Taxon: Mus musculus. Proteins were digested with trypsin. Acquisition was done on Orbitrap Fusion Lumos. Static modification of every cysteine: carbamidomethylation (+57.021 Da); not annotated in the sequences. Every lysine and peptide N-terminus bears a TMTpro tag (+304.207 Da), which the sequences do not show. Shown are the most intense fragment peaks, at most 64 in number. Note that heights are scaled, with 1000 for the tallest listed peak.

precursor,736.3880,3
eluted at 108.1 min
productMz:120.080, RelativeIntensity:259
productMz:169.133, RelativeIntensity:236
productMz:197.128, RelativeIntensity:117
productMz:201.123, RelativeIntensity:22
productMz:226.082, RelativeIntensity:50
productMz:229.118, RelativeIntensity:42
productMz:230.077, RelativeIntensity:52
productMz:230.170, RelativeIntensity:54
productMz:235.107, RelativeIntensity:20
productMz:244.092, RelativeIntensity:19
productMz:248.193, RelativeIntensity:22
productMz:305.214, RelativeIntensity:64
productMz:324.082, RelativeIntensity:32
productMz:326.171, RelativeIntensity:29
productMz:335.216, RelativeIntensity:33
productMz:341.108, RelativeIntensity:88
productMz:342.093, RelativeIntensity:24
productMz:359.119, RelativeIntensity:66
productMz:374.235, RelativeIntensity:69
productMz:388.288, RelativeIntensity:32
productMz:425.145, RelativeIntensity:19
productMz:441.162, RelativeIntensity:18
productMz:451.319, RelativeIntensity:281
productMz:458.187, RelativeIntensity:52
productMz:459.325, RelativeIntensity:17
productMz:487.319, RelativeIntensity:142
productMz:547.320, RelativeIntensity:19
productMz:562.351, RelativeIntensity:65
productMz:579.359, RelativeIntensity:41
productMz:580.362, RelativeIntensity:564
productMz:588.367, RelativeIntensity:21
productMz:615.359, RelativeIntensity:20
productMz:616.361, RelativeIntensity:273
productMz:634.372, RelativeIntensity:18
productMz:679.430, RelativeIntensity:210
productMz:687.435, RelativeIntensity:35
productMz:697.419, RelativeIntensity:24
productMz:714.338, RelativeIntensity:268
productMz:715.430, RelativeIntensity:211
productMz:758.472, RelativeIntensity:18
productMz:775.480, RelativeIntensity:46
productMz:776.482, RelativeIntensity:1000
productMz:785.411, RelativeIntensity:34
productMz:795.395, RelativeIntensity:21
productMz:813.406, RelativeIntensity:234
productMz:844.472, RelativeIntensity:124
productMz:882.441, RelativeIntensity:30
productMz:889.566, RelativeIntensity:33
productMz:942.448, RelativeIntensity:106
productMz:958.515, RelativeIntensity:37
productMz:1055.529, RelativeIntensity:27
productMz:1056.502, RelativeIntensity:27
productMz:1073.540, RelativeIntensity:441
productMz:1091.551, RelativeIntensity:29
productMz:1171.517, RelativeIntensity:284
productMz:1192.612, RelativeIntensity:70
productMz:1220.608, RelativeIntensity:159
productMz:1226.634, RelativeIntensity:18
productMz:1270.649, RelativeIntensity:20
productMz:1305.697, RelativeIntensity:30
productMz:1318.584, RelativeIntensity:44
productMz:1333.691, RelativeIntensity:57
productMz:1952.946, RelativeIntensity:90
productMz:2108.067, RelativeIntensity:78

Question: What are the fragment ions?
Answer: 120.080 imm F, 169.133 internal-PV-CO, 197.128 internal-PV, 201.123 internal-EV-CO, 226.082 internal-EN-H2O, 229.118 internal-EV, 230.077 internal-ND, 244.092 internal-EN, 305.214 tag ion, 326.171 internal-PVE, 341.108 internal-END-H2O, 359.119 internal-END, 451.319 y1, 458.187 internal-VEND, 487.319 b2-H3PO4, 562.351 y2-H2O, 580.362 y2, 616.361 b3-H3PO4, 679.430 y3, 714.338 b3, 715.430 b4-H3PO4, 758.472 y4-H2O, 776.482 y4, 785.411 a4, 795.395 b4-H2O, 813.406 b4, 844.472 b5-H3PO4, 889.566 y5, 942.448 b5, 958.515 b6-H3PO4, 1073.540 b7-H3PO4, 1171.517 b7, 1220.608 b8-H3PO4, 1318.584 b8, 1333.691 b9-H3PO4

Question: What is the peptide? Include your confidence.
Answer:
  S(ph)IEVENDFLPVEK (near certain, 99%)

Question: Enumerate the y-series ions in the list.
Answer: y1, y2, y3, y4 and y5.

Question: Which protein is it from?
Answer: SH3 domain-containing kinase-binding protein 1 (Sh3kbp1, Q8R550), residues 274 to 286.

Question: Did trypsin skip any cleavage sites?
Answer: Missed cleavages: none.